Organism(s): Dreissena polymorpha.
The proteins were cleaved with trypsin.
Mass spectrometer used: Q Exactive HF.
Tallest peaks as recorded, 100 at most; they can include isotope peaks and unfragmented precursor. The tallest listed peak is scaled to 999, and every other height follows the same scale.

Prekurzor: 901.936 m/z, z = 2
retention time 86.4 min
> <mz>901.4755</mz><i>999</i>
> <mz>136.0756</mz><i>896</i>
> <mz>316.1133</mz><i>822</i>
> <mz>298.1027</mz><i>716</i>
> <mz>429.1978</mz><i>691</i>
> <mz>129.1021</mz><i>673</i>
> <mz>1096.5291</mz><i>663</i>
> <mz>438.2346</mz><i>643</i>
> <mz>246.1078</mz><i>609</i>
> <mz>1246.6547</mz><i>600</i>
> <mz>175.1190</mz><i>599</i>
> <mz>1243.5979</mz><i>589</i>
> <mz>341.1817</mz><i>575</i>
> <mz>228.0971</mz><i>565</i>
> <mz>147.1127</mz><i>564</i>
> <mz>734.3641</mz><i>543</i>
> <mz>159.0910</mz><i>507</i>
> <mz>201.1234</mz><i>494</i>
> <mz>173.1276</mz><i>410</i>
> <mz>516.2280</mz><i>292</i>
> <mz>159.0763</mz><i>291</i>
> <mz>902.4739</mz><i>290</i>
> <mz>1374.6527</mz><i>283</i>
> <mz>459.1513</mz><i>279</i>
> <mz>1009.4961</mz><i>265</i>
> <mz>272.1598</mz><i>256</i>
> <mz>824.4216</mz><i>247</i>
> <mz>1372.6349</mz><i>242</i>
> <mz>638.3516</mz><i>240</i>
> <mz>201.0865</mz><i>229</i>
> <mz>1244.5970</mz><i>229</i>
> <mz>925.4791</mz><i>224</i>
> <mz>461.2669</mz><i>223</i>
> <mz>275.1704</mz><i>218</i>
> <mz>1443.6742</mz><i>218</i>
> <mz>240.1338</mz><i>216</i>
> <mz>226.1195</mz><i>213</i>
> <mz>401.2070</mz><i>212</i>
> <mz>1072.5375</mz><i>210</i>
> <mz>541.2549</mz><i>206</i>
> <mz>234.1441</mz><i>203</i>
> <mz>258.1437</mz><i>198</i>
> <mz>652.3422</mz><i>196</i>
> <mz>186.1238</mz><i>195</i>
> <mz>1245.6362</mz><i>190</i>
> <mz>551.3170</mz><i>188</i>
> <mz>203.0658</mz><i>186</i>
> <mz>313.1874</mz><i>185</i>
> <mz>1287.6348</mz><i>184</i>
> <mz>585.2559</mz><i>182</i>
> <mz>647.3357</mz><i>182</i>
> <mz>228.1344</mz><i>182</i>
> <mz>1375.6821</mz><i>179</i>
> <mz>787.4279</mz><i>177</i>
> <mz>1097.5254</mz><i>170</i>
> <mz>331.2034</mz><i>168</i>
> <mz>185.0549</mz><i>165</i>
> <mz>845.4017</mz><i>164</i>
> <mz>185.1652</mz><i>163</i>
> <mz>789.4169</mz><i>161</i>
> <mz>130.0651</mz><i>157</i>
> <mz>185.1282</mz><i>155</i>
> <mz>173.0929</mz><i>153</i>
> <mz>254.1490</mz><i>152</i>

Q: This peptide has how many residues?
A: Number of residues: 15.

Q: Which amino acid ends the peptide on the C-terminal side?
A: Lysine, K.

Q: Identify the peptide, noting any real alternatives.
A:
#1 [+42.0106]-ASDLSSQFTWSLYQK (0.99)

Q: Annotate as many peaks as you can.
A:
| m/z | ion |
|---|---|
| 147.1127 | y1+ |
| 275.1704 | y2+ |
| 438.2346 | y3+ |
| 551.3170 | y4+ |
| 638.3516 | y5+ |
| 824.4216 | y6+ |
| 925.4791 | y7+ |
| 1072.5375 | y8+ |
| 1287.6348 | y10+ |
| 1374.6527 | y11+ |
| 845.4017 | y14++ |
| 201.0865 | b2+ |
| 316.1133 | b3+ |
| 429.1978 | b4+ |
| 516.2280 | b5+ |
| 129.1021 | y1-H2O+ |
| 258.1437 | y2-NH3+ |
| 298.1027 | b3-H2O+ |
| 585.2559 | b6-H2O+ |
| 173.0929 | a2+ |
| 136.0756 | immonium Y |
| 159.0910 | immonium W |

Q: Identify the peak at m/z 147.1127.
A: The ion observed at m/z 147.1127 is y1+. It represents the last residue (K), charge 1+.

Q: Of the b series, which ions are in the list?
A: b2, b3, b4 and b5.

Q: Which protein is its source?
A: Serpin domain-containing protein (DPMN_160153, A0A9D4INI1), residues 2 to 16.

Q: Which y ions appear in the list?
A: y1, y2, y3, y4, y5, y6, y7, y8, y10, y11 and y14.